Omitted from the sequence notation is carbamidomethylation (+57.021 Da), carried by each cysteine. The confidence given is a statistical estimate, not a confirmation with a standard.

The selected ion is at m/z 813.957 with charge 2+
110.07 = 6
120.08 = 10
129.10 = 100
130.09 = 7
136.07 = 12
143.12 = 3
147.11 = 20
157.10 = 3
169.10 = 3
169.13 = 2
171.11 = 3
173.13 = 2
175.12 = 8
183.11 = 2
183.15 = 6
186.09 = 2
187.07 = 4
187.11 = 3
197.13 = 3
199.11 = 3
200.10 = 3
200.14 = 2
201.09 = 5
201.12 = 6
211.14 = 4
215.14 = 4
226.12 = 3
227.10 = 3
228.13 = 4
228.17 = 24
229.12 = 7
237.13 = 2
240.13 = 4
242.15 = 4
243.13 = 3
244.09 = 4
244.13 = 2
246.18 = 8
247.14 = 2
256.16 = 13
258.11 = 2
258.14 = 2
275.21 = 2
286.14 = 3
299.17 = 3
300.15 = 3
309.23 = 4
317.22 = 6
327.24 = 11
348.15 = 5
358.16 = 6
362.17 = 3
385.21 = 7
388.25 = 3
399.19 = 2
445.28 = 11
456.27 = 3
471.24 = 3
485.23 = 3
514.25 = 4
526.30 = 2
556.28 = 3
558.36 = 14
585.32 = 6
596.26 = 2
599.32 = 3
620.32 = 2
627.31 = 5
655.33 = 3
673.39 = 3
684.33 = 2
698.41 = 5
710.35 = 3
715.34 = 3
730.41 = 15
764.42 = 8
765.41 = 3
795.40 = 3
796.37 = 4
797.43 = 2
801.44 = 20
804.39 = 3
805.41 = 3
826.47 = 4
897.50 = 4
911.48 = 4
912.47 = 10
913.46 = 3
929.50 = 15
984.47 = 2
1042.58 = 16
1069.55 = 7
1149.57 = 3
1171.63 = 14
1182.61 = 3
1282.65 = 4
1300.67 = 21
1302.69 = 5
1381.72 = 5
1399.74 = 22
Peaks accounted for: 147.11 -> y1 +K, 246.18 -> y2 +V, 317.22 -> y3 +A, 388.25 -> y4 +A, 445.28 -> y5 +G, 558.36 -> y6 +I, 673.39 -> y7 +D, 730.41 -> y8 +G, 801.44 -> y9 +A, 929.50 -> y10 +Q, 1042.58 -> y11 +L, 1171.63 -> y12 +E, 1300.67 -> y13 +E, 1399.74 -> y14 +V, 764.42 -> y15++ +K, 228.17 -> b2 +VK, 327.24 -> b3 +V, 456.27 -> b4 +E, 585.32 -> b5 +E, 897.50 -> b8 +LQA, 1069.55 -> b10 +GD, 620.32 -> b12++ +IG, 1381.72 -> b14 +AA, 129.10 -> y1-H2O, 130.09 -> y1-NH3, 911.48 -> y10-H2O, 912.47 -> y10-NH3, 1282.65 -> y13-H2O, 211.14 -> b2-NH3, 309.23 -> b3-H2O, 143.12 -> internal IG-CO, 171.11 -> internal IG, 200.10 -> internal QA, 201.12 -> internal VE-CO, 215.14 -> internal EL-CO, 229.12 -> internal VE, 242.15 -> internal LQ, 243.13 -> internal EL, 244.09 -> internal AGD, 286.14 -> internal GDI, 299.17 -> internal GAAV, 358.16 -> internal VEE
Likeliest peptide: VKVEELQAGDIGAAVK
Match confidence: confident
Lower-ranked matches: none close
Backbone bonds with an ion: 15 of 15
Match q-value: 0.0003
Residues whose order the peaks leave open: none

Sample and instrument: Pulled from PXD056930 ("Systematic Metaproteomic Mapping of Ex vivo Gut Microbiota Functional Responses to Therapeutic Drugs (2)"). Recorded for this sample: organism: human gut metagenome; material: feces (ex vivo cultured gut microbiota). Proteins were proteolysed with trypsin. Run on Orbitrap Exploris 480, fragmented with HCD.